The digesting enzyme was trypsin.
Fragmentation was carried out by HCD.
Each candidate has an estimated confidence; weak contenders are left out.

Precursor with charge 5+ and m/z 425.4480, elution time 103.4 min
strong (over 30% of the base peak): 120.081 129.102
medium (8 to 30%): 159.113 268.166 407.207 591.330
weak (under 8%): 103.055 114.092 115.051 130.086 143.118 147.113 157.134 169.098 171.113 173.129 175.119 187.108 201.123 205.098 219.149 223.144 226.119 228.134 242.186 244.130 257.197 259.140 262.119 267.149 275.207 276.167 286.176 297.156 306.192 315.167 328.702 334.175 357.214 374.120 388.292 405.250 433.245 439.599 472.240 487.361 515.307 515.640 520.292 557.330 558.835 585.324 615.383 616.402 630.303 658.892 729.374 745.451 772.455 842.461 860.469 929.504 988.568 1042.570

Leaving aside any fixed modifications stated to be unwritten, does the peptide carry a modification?
No reportable modification.

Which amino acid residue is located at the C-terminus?
Lysine, symbol K.

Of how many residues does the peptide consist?
19 amino acid residues.

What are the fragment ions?
147.11,y1
275.21,y2
388.29,y3
487.36,y4
616.40,y5
745.45,y6
860.47,y7
988.57,y8
558.84,y9²⁺
615.38,y10²⁺
658.89,y11²⁺
439.60,y11³⁺
772.46,y14²⁺
515.31,y14³⁺
187.11,b2
286.18,b3
433.25,b4
129.10,y1-H2O
130.09,y1-NH3
257.20,y2-H2O
842.46,y7-H2O
169.10,b2-H2O
268.17,b3-H2O
159.11,a2
405.25,a4
115.05,GG internal
143.12,GL-CO internal
171.11,GL internal
173.13,LS-CO internal
201.12,LS internal
205.10,FG internal
228.13,GGL internal
242.19,IK internal
244.13,KD internal
262.12,FGG internal
315.17,GGLS internal
334.18,SVF internal
374.12,DEE internal
120.08,imm(F)
515.64,y14³⁺+i

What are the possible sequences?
{"VSVFFGGLSIKKDEEVLKK": "99%"}

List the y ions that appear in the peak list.
y1, y2, y3, y4, y5, y6, y7, y8, y9, y10, y11 and y14.